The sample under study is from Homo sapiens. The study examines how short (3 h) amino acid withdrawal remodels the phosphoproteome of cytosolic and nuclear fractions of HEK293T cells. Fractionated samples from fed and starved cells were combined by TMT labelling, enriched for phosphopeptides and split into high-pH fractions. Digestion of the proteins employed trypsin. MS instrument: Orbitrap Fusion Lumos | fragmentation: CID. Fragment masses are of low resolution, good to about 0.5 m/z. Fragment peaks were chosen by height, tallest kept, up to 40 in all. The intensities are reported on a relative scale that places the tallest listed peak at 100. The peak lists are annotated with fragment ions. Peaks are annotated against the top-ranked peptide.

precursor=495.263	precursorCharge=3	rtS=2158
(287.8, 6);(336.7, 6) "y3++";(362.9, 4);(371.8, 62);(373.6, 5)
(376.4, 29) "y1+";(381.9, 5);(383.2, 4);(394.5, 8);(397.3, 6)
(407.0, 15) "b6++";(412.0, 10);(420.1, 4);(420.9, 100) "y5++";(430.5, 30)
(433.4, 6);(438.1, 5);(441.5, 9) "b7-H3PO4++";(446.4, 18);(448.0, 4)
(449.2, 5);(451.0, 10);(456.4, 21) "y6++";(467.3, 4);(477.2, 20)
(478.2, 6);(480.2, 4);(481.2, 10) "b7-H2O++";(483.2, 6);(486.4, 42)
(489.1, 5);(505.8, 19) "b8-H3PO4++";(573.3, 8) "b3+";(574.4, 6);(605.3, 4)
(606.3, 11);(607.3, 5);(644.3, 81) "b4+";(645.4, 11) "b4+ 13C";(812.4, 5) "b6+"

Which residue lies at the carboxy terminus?
That is lysine (K).

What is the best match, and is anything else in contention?
(+229.16)-ITEAPAS(+79.97)EK(+229.16)
Estimated probability: 0.99

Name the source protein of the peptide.
High mobility group nucleosome-binding domain-containing protein 5 (HMGN5, P82970), residues 87 to 95.

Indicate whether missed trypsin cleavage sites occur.
It has none.

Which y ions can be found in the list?
y1, y3, y5 and y6.